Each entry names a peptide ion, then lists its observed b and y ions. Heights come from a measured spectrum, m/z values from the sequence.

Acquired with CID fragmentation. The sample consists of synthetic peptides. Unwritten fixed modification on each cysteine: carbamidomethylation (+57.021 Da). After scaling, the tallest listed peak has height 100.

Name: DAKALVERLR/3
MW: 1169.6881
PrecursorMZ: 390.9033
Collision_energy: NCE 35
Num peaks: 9
175.119 4 y1
187.071 4 b2
222.656 5 y3^2
336.711 4 y5^2
393.253 2 y6^2
428.772 100 y7^2
492.819 80 y8^2
499.287 4 b5
528.338 5 y9^2

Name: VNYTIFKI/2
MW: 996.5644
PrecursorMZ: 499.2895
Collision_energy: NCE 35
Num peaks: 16
214.119 43 b2
260.197 24 y2
260.678 3 y4^2
377.182 22 b3
392.734 7 y6^2
407.265 37 y3
433.742 37 b7^2
449.755 4 y7^2
478.230 12 b4
520.349 29 y4
591.314 20 b5
621.397 46 y5
738.382 30 b6
784.460 100 y6
866.477 34 b7
898.503 15 y7

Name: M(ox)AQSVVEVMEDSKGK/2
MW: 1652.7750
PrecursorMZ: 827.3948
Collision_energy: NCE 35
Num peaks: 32
347.138 18 b3
397.689 4 y7^2
419.261 17 y4
434.170 3 b4
447.223 2 y8^2
511.745 1 y9^2
533.239 6 b5
534.288 16 y5
561.279 3 y10^2
632.307 7 b6
654.329 2 y12^2
663.331 23 y6
718.359 20 y13^2
725.831 4 b13^2
753.877 5 y14^2
754.342 10 b14^2
761.350 10 b7
794.371 62 y7
860.418 10 b8
893.440 34 y8
991.459 9 b9
1022.482 63 y9
1120.501 5 b10
1121.551 100 y10
1220.619 23 y11
1235.528 9 b11
1307.651 40 y12
1322.560 3 b12
1435.710 4 y13
1450.655 7 b13
1506.747 1 y14
1507.677 5 b14

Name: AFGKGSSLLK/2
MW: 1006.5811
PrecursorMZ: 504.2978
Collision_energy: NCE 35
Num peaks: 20
147.113 4 y1
219.113 11 b2
260.197 8 y2
276.134 4 b3
366.734 8 y7^2
373.281 3 y3
395.245 84 y8^2
404.229 4 b4
460.313 7 y4
461.251 4 b5
468.779 62 y9^2
547.345 7 y5
548.283 4 b6
604.366 100 y6
635.315 2 b7
732.461 13 y7
748.399 20 b8
789.483 82 y8
861.483 30 b9
936.551 1 y9